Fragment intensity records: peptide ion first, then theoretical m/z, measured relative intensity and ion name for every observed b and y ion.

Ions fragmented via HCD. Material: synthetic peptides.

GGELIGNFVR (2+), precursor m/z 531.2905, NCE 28
592.320; 100 = y5,
705.404; 53 = y6,
244.093; 36 = b3,
357.177; 33 = b4,
818.488; 13 = y7,
115.050; 8 = b2,
470.261; 6 = b5,
535.299; 6 = y4,
175.119; 4 = y1,
421.256; 3 = y3,
274.187; 3 = y2,
409.748; 2 = y7^2+,
353.206; 2 = y6^2+,
527.282; 1 = b6,
947.531; 1 = y8,
474.269; 1 = y8^2+,
887.462; 1 = b9,
641.325; 1 = b7,
788.394; 1 = b8

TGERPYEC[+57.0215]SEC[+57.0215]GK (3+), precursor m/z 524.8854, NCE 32
736.301; 100 = y12^2+,
707.790; 47 = y11^2+,
580.240; 47 = y5,
740.270; 35 = y6,
364.165; 32 = y3,
704.336; 28 = b6,
147.113; 26 = y1,
643.269; 23 = y10^2+,
493.208; 20 = y4,
159.076; 20 = b2,
833.379; 19 = b7,
204.134; 19 = y2,
417.193; 8 = b7^2+,
497.208; 8 = b8^2+

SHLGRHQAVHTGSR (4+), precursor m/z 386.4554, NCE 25
440.241; 100 = y12^3+,
225.098; 84 = b2,
420.220; 57 = y4,
493.768; 36 = b9^2+,
402.546; 34 = y11^3+,
319.172; 23 = y3,
279.143; 23 = y5^2+,
175.119; 20 = y1,
338.182; 19 = b3,
444.233; 13 = b8^2+,
375.200; 13 = b10^3+,
557.279; 13 = y5,
574.805; 11 = y10^2+,
210.614; 11 = y4^2+,
562.297; 8 = b10^2+

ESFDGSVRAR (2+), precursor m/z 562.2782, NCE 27
323.193; 100 = y6^2+,
497.757; 24 = y9^2+,
175.119; 9 = y1,
949.437; 4 = b9,
645.379; 4 = y6,
454.241; 3 = y8^2+,
217.082; 3 = b2,
246.156; 3 = y2,
760.406; 2 = y7,
907.474; 2 = y8